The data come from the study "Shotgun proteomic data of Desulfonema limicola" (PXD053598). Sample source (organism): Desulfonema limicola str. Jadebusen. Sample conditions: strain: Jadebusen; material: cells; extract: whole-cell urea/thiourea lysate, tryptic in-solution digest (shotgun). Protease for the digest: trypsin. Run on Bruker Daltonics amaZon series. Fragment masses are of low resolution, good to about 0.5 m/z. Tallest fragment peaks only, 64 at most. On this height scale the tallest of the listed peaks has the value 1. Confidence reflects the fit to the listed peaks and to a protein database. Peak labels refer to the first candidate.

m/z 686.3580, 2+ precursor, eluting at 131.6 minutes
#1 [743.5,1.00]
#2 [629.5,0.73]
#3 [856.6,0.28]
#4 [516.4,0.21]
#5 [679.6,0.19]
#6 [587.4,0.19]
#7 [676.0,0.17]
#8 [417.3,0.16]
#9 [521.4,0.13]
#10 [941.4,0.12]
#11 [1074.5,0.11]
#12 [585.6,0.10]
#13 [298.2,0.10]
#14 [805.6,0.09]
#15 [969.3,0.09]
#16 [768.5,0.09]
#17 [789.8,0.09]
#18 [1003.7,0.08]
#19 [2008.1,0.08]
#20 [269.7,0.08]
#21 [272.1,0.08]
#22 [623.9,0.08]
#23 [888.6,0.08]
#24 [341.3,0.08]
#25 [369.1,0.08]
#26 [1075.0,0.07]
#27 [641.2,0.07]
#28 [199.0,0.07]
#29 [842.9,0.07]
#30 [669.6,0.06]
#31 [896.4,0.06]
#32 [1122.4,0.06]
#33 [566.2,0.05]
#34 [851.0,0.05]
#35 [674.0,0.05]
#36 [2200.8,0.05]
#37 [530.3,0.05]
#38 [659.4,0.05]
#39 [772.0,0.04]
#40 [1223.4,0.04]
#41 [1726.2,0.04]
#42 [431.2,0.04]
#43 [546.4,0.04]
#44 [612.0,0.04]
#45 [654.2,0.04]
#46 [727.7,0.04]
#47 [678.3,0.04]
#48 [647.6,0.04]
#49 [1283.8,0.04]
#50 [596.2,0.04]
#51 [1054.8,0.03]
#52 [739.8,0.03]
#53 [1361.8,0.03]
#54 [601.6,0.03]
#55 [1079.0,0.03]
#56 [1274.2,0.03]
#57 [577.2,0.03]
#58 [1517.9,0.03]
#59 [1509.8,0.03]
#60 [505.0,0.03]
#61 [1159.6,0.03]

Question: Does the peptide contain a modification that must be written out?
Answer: None.

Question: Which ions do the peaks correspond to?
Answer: 272.1 y2; 743.5 y6; 856.6 y7; 1003.7 y8; 1074.5 y9; 587.4 y10++; 199.0 b2; 298.2 b3; 369.1 b4; 516.4 b5; 629.5 b6; 969.3 b9; 341.3 a4; 941.4 a9

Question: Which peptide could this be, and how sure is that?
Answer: VVVAFLPNEMPR [very strong]

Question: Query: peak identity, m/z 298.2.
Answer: m/z 298.2 = b3; the first 3 residues (VVV), charge 1+.

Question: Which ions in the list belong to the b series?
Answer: b2, b3, b4, b5, b6 and b9.

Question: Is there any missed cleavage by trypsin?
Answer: Count: 0.